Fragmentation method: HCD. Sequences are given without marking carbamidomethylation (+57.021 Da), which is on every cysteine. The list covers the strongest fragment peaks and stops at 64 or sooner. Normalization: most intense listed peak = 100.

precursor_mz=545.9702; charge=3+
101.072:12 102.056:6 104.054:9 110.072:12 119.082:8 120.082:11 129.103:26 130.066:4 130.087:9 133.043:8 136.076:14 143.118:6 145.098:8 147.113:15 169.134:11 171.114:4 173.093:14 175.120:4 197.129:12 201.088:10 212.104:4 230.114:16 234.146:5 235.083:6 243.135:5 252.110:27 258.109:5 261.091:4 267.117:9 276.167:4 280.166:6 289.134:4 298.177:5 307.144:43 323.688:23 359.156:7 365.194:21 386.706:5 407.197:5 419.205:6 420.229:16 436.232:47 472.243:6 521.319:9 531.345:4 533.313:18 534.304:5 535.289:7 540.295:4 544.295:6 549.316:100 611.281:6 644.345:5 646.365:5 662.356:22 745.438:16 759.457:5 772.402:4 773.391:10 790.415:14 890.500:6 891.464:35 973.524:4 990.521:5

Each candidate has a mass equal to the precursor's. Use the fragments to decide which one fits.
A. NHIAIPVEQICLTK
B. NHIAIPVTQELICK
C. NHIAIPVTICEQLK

The answer is B. The counts of b and y ions that match are 11 for A, 15 for B and 12 for C.

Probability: 99%
Peak labels: immonium Q = 101.072, immonium E = 102.056, immonium H = 110.072, y1-H2O = 129.103, y1-NH3 = 130.087, immonium C(cam) = 133.043, y1 = 147.113, internal-PV-CO = 169.134, internal-PV = 197.129, internal-TQ-H2O = 212.104, internal-TQ = 230.114, b2-NH3 = 235.083, internal-EL = 243.135, b2 = 252.110, internal-QE = 258.109, internal-PVT-H2O = 280.166, y2-H2O = 289.134, internal-PVT = 298.177, y2 = 307.144, b6++ = 323.688, internal-TQE = 359.156, b3 = 365.194, y6-H2O++ = 386.706, b4-NH3 = 419.205, y3 = 420.229, b4 = 436.232, internal-TQEL = 472.243, a5 = 521.319, y4 = 533.313, y9-H2O++ = 535.289, parent-NH3+++ = 540.295, y9++ = 544.295, b5 = 549.316, y5-H2O = 644.345, b6 = 646.365, y5 = 662.356, b7 = 745.438, y6-H2O = 772.402, y6-NH3 = 773.391, y6 = 790.415, y7 = 891.464